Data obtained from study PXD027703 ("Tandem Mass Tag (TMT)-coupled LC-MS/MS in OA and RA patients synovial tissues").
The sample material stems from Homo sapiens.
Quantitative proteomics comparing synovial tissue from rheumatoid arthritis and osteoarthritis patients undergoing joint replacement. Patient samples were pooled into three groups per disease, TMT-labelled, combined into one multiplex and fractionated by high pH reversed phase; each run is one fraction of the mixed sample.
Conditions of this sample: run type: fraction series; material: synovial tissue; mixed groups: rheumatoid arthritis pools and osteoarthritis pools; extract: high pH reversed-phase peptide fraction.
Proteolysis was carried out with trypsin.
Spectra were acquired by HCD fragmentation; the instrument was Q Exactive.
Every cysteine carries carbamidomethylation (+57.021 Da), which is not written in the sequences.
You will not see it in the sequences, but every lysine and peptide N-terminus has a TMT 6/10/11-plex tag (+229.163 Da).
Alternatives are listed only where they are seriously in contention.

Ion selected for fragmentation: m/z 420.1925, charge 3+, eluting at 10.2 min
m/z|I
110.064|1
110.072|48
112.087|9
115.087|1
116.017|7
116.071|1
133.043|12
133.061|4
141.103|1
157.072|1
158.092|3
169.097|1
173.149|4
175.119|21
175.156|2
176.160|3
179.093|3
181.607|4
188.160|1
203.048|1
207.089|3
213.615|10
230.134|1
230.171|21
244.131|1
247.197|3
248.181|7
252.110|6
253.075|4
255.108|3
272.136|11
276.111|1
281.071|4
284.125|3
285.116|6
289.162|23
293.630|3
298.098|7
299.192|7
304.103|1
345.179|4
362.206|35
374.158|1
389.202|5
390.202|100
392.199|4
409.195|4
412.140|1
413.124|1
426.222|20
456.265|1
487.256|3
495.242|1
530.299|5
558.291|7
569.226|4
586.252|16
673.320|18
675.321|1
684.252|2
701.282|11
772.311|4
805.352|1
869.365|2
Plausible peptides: {"CPADCHNR": "very high, 99%"}
Modified residues: only the fixed ones | Molecular formula: C46[13C]4H80N17[15N]O16S2 | Source protein: Tenascin (TNC, P24821) | Protein positions: 377-384 | Protein's organism: Homo sapiens | Order not fixed by the main ion series: none
Fragment matches:
175.12,y1
289.16,y2
426.22,y3
213.62,y3^2
586.25,y4
293.63,y4^2
701.28,y5
772.31,y6
869.37,y7
390.20,b1
487.26,b2
558.29,b3
673.32,b4
158.09,y1-17
272.14,y2-17
409.20,y3-17
569.23,y4-17
285.12,y4-17^2
684.25,y5-17
362.21,a1
530.30,a3
141.10,int(PA-28)
169.10,int(PA)
252.11,int(HN)
284.13,int(PAD)
298.10,int(CH)
412.14,int(CHN)
413.12,int(DCH)
110.07,Imm-H
112.09,Imm-R-17
133.04,Imm-C(cam)
230.17,cleaved tag